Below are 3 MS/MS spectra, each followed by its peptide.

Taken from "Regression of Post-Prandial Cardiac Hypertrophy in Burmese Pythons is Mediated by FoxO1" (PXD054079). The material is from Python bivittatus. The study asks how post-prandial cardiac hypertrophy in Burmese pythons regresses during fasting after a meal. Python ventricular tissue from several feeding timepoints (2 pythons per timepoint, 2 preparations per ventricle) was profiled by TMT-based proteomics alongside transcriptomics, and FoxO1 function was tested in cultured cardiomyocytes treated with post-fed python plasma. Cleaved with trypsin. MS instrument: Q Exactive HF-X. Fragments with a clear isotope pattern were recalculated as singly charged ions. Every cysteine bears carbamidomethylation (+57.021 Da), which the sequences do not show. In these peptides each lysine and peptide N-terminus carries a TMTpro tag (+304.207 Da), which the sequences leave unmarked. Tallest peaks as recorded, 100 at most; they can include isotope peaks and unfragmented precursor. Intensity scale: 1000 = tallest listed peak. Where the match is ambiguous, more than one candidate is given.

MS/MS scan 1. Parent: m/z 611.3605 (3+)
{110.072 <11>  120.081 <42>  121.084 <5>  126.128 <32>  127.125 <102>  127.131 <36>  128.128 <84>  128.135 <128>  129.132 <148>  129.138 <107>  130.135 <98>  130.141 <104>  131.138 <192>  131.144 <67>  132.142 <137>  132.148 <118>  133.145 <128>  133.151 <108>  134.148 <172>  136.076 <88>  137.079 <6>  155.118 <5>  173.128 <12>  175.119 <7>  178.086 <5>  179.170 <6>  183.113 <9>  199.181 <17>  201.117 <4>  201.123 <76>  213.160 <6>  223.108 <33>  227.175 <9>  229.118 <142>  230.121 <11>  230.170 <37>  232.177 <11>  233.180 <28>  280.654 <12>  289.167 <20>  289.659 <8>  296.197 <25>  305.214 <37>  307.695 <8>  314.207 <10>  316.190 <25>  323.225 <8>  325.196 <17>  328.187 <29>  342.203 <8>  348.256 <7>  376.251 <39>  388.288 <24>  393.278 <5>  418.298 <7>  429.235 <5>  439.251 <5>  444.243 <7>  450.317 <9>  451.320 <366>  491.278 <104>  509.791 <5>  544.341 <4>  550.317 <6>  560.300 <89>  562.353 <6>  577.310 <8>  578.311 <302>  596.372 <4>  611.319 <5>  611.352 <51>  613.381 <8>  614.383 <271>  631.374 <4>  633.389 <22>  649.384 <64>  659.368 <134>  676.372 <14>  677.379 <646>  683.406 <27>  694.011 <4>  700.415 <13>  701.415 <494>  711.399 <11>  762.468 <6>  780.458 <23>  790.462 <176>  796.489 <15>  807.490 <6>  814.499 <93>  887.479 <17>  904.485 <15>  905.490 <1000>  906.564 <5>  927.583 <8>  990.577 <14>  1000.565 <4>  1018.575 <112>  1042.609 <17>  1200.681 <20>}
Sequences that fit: {"ADSVLDLLSYK": "99%"}
Ions assigned: 126.128 [reporter]; 127.125 [reporter]; 127.131 [reporter]; 128.128 [reporter]; 128.135 [reporter]; 129.132 [reporter]; 129.138 [reporter]; 130.135 [reporter]; 130.141 [reporter]; 131.138 [reporter]; 131.144 [reporter]; 132.142 [reporter]; 132.148 [reporter]; 133.145 [reporter]; 133.151 [reporter]; 134.148 [reporter]; 136.076 [immonium Y]; 137.079 [immonium Y iso1]; 173.128 [internal LS-CO]; 183.113 [internal LS-H2O]; 199.181 [internal LL-CO]; 201.123 [internal LS]; 213.160 [internal VL]; 227.175 [internal LL]; 229.118 [internal LD]; 230.121 [internal LD iso1]; 296.197 [internal LLS-H2O]; 305.214 [whole tag]; 307.695 [y2 2+]; 314.207 [internal LLS]; 328.187 [internal VLD]; 342.203 [y3-H2O 2+]; 348.256 [a1]; 376.251 [b1]; 429.235 [internal DLLS]; 451.320 [y1]; 491.278 [b2]; 550.317 [a3]; 560.300 [b3-H2O]; 578.311 [b3]; 596.372 [y2-H2O]; 614.383 [y2]; 649.384 [a4]; 659.368 [b4-H2O]; 677.379 [b4]; 683.406 [y3-H2O]; 701.415 [y3]; 762.468 [a5]; 790.462 [b5]; 796.489 [y4-H2O]; 814.499 [y4]; 887.479 [b6-H2O]; 905.490 [b6]; 927.583 [y5]; 990.577 [a7]; 1000.565 [b7-H2O]; 1018.575 [b7]; 1042.609 [y6]; 1200.681 [b9-H2O]

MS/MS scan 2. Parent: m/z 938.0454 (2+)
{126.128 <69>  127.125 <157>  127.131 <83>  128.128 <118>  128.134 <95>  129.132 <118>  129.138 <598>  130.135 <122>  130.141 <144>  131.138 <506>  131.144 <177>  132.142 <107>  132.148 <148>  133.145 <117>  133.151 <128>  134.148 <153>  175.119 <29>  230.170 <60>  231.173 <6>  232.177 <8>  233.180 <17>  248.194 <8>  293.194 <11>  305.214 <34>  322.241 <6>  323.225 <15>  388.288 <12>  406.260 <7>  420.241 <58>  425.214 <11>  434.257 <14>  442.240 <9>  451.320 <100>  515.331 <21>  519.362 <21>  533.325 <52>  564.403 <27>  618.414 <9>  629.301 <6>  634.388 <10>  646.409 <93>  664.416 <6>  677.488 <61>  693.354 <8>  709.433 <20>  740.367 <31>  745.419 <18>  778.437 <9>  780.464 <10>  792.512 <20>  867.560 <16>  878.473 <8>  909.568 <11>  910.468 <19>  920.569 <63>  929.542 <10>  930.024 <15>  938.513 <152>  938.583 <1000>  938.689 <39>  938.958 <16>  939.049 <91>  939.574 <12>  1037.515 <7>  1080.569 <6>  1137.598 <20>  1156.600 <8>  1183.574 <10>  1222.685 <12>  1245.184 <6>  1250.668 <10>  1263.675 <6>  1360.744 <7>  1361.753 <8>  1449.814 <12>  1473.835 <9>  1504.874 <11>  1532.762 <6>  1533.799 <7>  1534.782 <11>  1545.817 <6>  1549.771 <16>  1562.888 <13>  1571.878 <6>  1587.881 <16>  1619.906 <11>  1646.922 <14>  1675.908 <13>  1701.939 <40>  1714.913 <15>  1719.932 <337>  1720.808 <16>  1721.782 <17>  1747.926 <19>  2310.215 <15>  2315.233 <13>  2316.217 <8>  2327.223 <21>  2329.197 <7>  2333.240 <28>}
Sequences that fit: {"TKYETELNLR": "90%"}
Ions assigned: 126.128 [reporter]; 127.125 [reporter]; 127.131 [reporter]; 128.128 [reporter]; 128.134 [reporter]; 129.132 [reporter]; 129.138 [reporter]; 130.135 [reporter]; 130.141 [reporter]; 131.138 [reporter]; 131.144 [reporter]; 132.142 [reporter]; 132.148 [reporter]; 133.145 [reporter]; 133.151 [reporter]; 134.148 [reporter]; 175.119 [y1]; 305.214 [whole tag]; 406.260 [b1]; 515.331 [y4]; 745.419 [y6]; 929.542 [parent-NH3 2+]; 1037.515 [y8]; 1360.744 [b6]; 1361.753 [b6 iso1]; 1473.835 [b7]; 1587.881 [b8]

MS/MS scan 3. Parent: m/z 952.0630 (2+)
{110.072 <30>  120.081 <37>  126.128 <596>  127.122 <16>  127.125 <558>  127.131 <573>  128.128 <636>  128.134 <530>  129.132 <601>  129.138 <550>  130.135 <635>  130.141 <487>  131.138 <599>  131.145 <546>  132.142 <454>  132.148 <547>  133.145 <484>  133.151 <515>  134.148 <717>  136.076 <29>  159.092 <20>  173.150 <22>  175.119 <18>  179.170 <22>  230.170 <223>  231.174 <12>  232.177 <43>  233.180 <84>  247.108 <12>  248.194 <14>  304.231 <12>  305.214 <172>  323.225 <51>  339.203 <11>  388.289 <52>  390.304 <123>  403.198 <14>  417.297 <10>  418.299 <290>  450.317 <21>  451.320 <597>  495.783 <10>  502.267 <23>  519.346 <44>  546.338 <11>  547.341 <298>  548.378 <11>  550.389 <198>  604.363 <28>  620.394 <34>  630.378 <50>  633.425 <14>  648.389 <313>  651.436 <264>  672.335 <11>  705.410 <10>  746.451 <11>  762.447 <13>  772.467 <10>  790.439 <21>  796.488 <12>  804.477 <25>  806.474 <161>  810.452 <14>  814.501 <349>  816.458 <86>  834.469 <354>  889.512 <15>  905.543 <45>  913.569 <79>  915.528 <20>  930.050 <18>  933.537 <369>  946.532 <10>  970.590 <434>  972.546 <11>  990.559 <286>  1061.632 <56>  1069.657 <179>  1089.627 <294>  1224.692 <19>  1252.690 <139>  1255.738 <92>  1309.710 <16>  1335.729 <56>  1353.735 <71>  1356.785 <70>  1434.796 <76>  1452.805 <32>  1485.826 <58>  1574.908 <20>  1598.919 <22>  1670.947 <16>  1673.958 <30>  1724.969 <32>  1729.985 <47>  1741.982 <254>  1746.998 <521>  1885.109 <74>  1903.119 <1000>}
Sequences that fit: {"LETWVGVYTVK": "99%"}
Ions assigned: 126.128 [reporter]; 127.122 [reporter]; 127.125 [reporter]; 127.131 [reporter]; 128.128 [reporter]; 128.134 [reporter]; 129.132 [reporter]; 129.138 [reporter]; 130.135 [reporter]; 130.141 [reporter]; 131.138 [reporter]; 131.145 [reporter]; 132.142 [reporter]; 132.148 [reporter]; 133.145 [reporter]; 133.151 [reporter]; 134.148 [reporter]; 136.076 [immonium Y]; 159.092 [immonium W]; 305.214 [whole tag]; 390.304 [a1]; 418.299 [b1]; 451.320 [y1]; 519.346 [a2]; 547.341 [b2]; 550.389 [y2]; 620.394 [a3]; 630.378 [b3-H2O]; 633.425 [y3-H2O]; 648.389 [b3]; 651.436 [y3]; 796.488 [y4-H2O]; 806.474 [a4]; 814.501 [y4]; 816.458 [b4-H2O]; 834.469 [b4]; 905.543 [a5]; 913.569 [y5]; 915.528 [b5-H2O]; 933.537 [b5]; 970.590 [y6]; 972.546 [b6-H2O]; 990.559 [b6]; 1061.632 [a7]; 1069.657 [y7]; 1089.627 [b7]; 1224.692 [a8]; 1252.690 [b8]; 1255.738 [y8]; 1335.729 [b9-H2O]; 1353.735 [b9]; 1356.785 [y9]; 1434.796 [b10-H2O]; 1452.805 [b10]; 1485.826 [y10]; 1903.119 [parent]